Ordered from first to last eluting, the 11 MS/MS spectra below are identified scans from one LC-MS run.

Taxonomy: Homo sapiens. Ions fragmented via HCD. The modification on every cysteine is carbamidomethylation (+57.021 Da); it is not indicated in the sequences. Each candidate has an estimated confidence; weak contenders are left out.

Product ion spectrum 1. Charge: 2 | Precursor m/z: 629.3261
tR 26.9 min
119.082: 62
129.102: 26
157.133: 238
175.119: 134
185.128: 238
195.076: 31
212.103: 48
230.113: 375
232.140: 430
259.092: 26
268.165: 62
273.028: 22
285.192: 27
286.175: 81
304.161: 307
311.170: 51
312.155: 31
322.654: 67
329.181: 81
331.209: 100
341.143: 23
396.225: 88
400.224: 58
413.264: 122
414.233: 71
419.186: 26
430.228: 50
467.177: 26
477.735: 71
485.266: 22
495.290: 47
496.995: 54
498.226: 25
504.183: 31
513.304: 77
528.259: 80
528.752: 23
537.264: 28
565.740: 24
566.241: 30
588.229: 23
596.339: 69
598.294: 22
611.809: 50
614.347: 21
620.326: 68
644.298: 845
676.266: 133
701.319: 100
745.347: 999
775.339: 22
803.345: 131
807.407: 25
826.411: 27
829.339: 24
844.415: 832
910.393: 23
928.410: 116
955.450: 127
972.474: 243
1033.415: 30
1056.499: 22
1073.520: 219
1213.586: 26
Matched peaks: 175.119 (y1) | 304.161 (y2) | 419.186 (y3) | 644.298 (y5) | 322.654 (y5 2+) | 745.347 (y6) | 844.415 (y7) | 972.474 (y8) | 1073.520 (y9) | 537.264 (y9 2+) | 185.128 (b2) | 286.175 (b3) | 414.233 (b4) | 513.304 (b5) | 614.347 (b6) | 826.411 (y7-H2O) | 955.450 (y8-NH3) | 477.735 (y8-H2O 2+) | 1056.499 (y9-NH3) | 528.259 (y9-H2O 2+) | 528.752 (y9-NH3 2+) | 268.165 (b3-H2O) | 396.225 (b4-H2O) | 495.290 (b5-H2O) | 596.339 (b6-H2O) | 157.133 (a2) | 212.103 (int. TQ-H2O) | 230.113 (int. TQ) | 311.170 (int. TQV-H2O) | 329.181 (int. TQV) | 341.143 (int. PQD) | 430.228 (int. TQVT)
Assignment: ALTQVTPQDER (secure)
Molecular formula: C52H88N16O20; Mass error: +1.2 ppm; Cleavages seen: 8 of 10; Species: Homo sapiens; Stretches of unproven order: A1-L2, P7-Q8

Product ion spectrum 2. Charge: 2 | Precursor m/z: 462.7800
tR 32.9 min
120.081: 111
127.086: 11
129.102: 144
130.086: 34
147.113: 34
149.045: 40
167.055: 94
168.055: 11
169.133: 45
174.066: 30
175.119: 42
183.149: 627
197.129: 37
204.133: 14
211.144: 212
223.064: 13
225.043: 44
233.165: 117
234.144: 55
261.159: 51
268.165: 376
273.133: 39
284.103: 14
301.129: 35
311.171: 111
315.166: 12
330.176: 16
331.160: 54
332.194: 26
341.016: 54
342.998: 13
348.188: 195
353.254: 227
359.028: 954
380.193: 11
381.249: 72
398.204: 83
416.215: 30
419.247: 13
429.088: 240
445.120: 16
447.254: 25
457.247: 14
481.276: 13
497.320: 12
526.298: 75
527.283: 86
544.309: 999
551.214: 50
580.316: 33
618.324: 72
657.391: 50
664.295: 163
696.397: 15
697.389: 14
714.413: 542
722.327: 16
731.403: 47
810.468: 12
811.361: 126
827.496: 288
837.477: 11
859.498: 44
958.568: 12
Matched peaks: 147.113 (y1) | 234.144 (y2) | 348.188 (y3) | 447.254 (y4) | 544.309 (y5) | 657.391 (y6) | 714.413 (y7) | 827.496 (y8) | 211.144 (b2) | 268.165 (b3) | 381.249 (b4) | 129.102 (y1-H2O) | 130.086 (y1-NH3) | 330.176 (y3-H2O) | 331.160 (y3-NH3) | 526.298 (y5-H2O) | 527.283 (y5-NH3) | 696.397 (y7-H2O) | 697.389 (y7-NH3) | 810.468 (y8-NH3) | 183.149 (a2) | 353.254 (a4) | 169.133 (int. PV-CO) | 197.129 (int. PV) | 311.171 (int. PVN) | 398.204 (int. PVNS)
Assignment: PLGIPVNSK (secure)
Molecular formula: C42H73N11O12; Mass error: +1.5 ppm; Cleavages seen: 8 of 8; Species: Homo sapiens; Stretches of unproven order: none

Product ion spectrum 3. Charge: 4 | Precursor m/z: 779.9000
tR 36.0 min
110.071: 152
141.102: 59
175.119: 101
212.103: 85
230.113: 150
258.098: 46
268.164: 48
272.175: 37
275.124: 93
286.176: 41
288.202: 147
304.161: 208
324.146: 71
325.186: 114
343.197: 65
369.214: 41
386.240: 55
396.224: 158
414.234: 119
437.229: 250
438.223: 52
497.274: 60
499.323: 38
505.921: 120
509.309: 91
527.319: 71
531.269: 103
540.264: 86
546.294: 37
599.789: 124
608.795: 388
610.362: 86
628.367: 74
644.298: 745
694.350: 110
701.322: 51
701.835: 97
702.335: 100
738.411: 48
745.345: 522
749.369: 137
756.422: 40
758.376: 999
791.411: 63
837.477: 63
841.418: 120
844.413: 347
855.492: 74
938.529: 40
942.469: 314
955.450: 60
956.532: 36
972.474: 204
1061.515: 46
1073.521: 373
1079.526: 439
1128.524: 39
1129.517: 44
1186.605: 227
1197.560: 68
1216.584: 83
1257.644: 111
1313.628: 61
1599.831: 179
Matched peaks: 175.119 (y1) | 304.161 (y2) | 644.298 (y5) | 745.345 (y6) | 844.413 (y7) | 972.474 (y8) | 1073.521 (y9) | 1186.605 (y10) | 1257.644 (y11) | 1599.831 (y15) | 791.411 (b21 3+) | 955.450 (y8-NH3) | 212.103 (int. TQ-H2O) | 230.113 (int. TQ) | 268.164 (int. ATL-H2O) | 286.176 (int. ATL) | 325.186 (int. LTQ-H2O) | 343.197 (int. LTQ) | 414.234 (int. ALTQ)
Assignment: (ac)-GEYEQRLSLQDRGATLALTQVTPQDER (probable)
Molecular formula: C131H214N40O48; Mass error: +5.6 ppm; Cleavages seen: 10 of 26; Species: Homo sapiens; Stretches of unproven order: G1-R12, G13-L16, P23-D25

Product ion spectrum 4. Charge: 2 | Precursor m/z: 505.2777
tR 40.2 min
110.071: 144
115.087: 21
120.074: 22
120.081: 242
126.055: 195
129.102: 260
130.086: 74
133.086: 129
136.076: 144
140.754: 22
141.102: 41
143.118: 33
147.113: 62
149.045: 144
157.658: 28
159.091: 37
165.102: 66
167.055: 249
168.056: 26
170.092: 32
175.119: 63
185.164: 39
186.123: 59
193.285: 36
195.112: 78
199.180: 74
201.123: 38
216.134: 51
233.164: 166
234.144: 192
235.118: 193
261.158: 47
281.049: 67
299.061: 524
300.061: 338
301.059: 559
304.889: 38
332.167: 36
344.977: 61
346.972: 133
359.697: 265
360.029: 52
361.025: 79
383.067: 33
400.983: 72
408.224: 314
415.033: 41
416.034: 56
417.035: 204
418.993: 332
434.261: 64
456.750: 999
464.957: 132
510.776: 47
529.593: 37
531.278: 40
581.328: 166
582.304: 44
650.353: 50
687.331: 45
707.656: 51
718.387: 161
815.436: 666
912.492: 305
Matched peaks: 147.113 (y1) | 234.144 (y2) | 434.261 (y4) | 581.328 (y5) | 718.387 (y6) | 359.697 (y6 2+) | 815.436 (y7) | 408.224 (y7 2+) | 912.492 (y8) | 456.750 (y8 2+) | 195.112 (b2) | 332.167 (b6 2+) | 129.102 (y1-H2O) | 130.086 (y1-NH3) | 216.134 (y2-H2O) | 201.123 (int. SI) | 235.118 (int. PH) | 582.304 (int. PHFSI) | 110.071 (H immonium) | 120.081 (F immonium)
Assignment: PPPHFSISK (secure)
Molecular formula: C48H72N12O12; Mass error: +1.6 ppm; Cleavages seen: 8 of 8; Species: Homo sapiens; Stretches of unproven order: none

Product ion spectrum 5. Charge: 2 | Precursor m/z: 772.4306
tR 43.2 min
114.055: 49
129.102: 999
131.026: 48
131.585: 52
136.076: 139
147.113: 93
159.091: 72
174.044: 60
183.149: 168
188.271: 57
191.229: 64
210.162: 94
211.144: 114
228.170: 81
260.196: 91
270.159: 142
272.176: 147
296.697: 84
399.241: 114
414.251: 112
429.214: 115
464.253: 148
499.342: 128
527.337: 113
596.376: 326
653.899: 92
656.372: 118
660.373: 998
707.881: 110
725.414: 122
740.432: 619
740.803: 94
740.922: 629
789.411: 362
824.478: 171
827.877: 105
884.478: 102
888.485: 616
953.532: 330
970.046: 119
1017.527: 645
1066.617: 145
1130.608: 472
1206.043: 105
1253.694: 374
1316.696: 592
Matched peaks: 147.113 (y1) | 260.196 (y2) | 464.253 (y4) | 660.373 (y6) | 789.411 (y7) | 888.485 (y8) | 1017.527 (y9) | 1130.608 (y10) | 1316.696 (y11) | 228.170 (b2) | 414.251 (b3) | 527.337 (b4) | 656.372 (b5) | 884.478 (b7) | 129.102 (y1-H2O) | 596.376 (y6-CH4SO) | 725.414 (y7-CH4SO) | 953.532 (y9-CH4SO) | 1066.617 (y10-CH4SO) | 210.162 (b2-H2O) | 211.144 (b2-NH3) | 740.432 (precursor-CH4SO 2+) | 399.241 (int. VWL) | 429.214 (int. WLE) | 159.091 (W immonium)
Assignment: KVWLEVEPVGM(ox)LK (secure)
Molecular formula: C72H118N16O19S; Mass error: -0.9 ppm; Cleavages seen: 9 of 12; Species: Homo sapiens; Stretches of unproven order: K1-V2, P8-V9, G10-M11

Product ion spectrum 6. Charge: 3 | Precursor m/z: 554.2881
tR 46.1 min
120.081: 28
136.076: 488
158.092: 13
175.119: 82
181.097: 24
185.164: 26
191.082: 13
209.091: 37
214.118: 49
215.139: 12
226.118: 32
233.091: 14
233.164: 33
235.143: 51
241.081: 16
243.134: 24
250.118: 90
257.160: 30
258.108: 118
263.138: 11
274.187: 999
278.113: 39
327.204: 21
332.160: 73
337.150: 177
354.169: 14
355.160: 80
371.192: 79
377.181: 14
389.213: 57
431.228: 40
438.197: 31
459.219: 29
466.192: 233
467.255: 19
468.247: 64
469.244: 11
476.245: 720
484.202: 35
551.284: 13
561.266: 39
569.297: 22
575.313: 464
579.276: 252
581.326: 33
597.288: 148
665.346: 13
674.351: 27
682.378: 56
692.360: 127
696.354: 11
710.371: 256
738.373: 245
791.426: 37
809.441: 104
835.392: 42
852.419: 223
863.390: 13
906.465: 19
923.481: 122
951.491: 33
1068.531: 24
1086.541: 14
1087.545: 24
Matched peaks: 175.119 (y1) | 274.187 (y2) | 389.213 (y3) | 476.245 (y4) | 575.313 (y5) | 738.373 (y6) | 852.419 (y7) | 951.491 (y8) | 355.160 (b3) | 484.202 (b4) | 597.288 (b5) | 710.371 (b6) | 809.441 (b7) | 923.481 (b8) | 1086.541 (b9) | 158.092 (y1-NH3) | 257.160 (y2-NH3) | 459.219 (y4-NH3) | 835.392 (y7-NH3) | 209.091 (b2-H2O) | 337.150 (b3-H2O) | 466.192 (b4-H2O) | 579.276 (b5-H2O) | 692.360 (b6-H2O) | 791.426 (b7-H2O) | 1068.531 (b9-H2O) | 682.378 (a6) | 214.118 (int. VN) | 215.139 (int. EL-CO) | 226.118 (int. PQ) | 235.143 (int. YV-CO) | 243.134 (int. EL) | 250.118 (int. NY-CO) | 258.108 (int. QE) | 263.138 (int. YV) | 278.113 (int. NY) | 327.204 (int. LVN) | 371.192 (int. QEL) | 377.181 (int. VNY) | 468.247 (int. PQEL) | 581.326 (int. PQELL) | 136.076 (Y immonium)
Assignment: EPQELLVNYVSDVR (secure)
Molecular formula: C73H117N19O25; Mass error: -2.6 ppm; Cleavages seen: 11 of 13; Species: Homo sapiens; Stretches of unproven order: E1-Q3

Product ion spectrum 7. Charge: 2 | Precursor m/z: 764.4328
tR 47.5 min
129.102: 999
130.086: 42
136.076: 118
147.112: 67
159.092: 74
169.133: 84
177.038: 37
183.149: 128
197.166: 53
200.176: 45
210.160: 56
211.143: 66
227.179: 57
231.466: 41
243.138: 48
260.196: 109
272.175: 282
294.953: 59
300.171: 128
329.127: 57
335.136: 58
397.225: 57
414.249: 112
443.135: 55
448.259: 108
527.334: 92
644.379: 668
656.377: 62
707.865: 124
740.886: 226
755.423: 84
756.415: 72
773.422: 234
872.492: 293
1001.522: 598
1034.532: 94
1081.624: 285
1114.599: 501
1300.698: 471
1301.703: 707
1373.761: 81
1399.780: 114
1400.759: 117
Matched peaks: 147.112 (y1) | 260.196 (y2) | 448.259 (y4) | 644.379 (y6) | 773.422 (y7) | 872.492 (y8) | 1300.698 (y11) | 414.249 (b3) | 527.334 (b4) | 656.377 (b5) | 129.102 (y1-H2O) | 130.086 (y1-NH3) | 210.160 (b2-H2O) | 211.143 (b2-NH3) | 397.225 (b3-NH3) | 200.176 (a2) | 755.423 (precursor-H2O 2+) | 272.175 (int. WL-CO) | 300.171 (int. WL) | 159.092 (W immonium) | 1301.703 (y11 iso1)
Assignment: KVWLEVEPVGMLK (secure)
Molecular formula: C72H118N16O18S; Mass error: -1.3 ppm; Cleavages seen: 9 of 12; Species: Homo sapiens; Stretches of unproven order: K1-V2, P8-V9, G10-M11

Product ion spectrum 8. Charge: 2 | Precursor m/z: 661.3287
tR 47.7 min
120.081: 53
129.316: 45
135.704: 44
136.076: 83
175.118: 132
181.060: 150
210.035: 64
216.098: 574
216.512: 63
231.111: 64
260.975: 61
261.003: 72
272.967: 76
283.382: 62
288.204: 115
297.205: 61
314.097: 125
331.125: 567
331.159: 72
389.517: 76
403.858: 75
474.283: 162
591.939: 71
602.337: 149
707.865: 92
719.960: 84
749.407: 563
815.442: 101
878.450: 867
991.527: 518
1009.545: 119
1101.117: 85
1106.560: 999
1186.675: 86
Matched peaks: 175.118 (y1) | 288.204 (y2) | 474.283 (y3) | 602.337 (y4) | 749.407 (y5) | 878.450 (y6) | 991.527 (y7) | 1106.560 (y8) | 216.098 (b2) | 331.125 (b3) | 314.097 (b3-NH3) | 120.081 (F immonium)
Assignment: SQDLEFQWLR (secure)
Molecular formula: C60H88N16O18; Mass error: -2.6 ppm; Cleavages seen: 8 of 9; Species: Homo sapiens; Stretches of unproven order: S1-Q2

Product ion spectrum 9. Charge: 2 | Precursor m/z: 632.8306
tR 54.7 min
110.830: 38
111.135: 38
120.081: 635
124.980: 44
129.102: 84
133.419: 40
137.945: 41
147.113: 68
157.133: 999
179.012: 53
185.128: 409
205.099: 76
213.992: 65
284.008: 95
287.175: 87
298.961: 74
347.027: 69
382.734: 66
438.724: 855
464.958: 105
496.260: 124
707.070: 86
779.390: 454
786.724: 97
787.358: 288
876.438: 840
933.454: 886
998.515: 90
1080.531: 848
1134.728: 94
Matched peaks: 147.113 (y1) | 496.260 (y4) | 779.390 (y6) | 876.438 (y7) | 438.724 (y7 2+) | 933.454 (y8) | 1080.531 (y9) | 185.128 (b2) | 129.102 (y1-H2O) | 157.133 (a2) | 120.081 (F immonium)
Assignment: AIFGPPWMAFK (secure)
Molecular formula: C64H89N13O12S; Mass error: -0.6 ppm; Cleavages seen: 6 of 10; Species: Homo sapiens; Stretches of unproven order: A1-I2, P6-W7, M8-F10

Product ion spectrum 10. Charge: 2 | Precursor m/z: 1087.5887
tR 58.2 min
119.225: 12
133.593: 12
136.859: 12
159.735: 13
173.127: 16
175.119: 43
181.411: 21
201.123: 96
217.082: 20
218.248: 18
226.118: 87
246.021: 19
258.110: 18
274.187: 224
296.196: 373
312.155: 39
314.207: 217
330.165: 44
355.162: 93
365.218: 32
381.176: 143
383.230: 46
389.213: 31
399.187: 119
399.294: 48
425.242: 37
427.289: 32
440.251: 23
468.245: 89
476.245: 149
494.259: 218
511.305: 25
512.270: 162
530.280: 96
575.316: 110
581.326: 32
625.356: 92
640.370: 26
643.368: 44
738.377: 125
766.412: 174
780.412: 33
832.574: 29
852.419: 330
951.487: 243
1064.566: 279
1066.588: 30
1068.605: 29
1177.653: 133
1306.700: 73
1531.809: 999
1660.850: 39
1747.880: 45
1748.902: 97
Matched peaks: 175.119 (y1) | 274.187 (y2) | 389.213 (y3) | 476.245 (y4) | 575.316 (y5) | 738.377 (y6) | 852.419 (y7) | 951.487 (y8) | 1064.566 (y9) | 1177.653 (y10) | 1306.700 (y11) | 1531.809 (y13) | 766.412 (y13 2+) | 1660.850 (y14) | 1747.880 (y15) | 201.123 (b2) | 314.207 (b3) | 427.289 (b4) | 643.368 (b6) | 296.196 (b3-H2O) | 625.356 (b6-H2O) | 173.127 (a2) | 399.294 (a4) | 217.082 (int. SE) | 226.118 (int. PQ) | 258.110 (int. QE) | 312.155 (int. LSE-H2O) | 330.165 (int. LSE) | 355.162 (int. EPQ) | 468.245 (int. PQEL) | 581.326 (int. PQELL)
Assignment: ISLLSEPQELLVNYVSDVR (secure)
Molecular formula: C97H160N24O32; Mass error: -0.1 ppm; Cleavages seen: 16 of 18; Species: Homo sapiens; Stretches of unproven order: I1-S2, P7-Q8

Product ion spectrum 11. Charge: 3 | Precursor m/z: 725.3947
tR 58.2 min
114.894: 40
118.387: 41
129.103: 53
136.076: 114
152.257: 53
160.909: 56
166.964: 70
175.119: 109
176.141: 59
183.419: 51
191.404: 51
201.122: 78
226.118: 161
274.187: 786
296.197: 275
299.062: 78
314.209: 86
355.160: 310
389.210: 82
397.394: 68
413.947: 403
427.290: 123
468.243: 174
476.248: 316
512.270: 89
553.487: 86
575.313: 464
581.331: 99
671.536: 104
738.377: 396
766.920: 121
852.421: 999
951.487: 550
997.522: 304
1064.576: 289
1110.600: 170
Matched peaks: 175.119 (y1) | 274.187 (y2) | 389.210 (y3) | 476.248 (y4) | 575.313 (y5) | 738.377 (y6) | 852.421 (y7) | 951.487 (y8) | 1064.576 (y9) | 201.122 (b2) | 314.209 (b3) | 427.290 (b4) | 997.522 (b9) | 1110.600 (b10) | 296.197 (b3-H2O) | 226.118 (int. PQ) | 355.160 (int. EPQ) | 468.243 (int. PQEL) | 581.331 (int. PQELL) | 136.076 (Y immonium)
Assignment: ISLLSEPQELLVNYVSDVR (secure)
Molecular formula: C97H160N24O32; Mass error: -0.4 ppm; Cleavages seen: 13 of 18; Species: Homo sapiens; Stretches of unproven order: I1-S2, S5-E9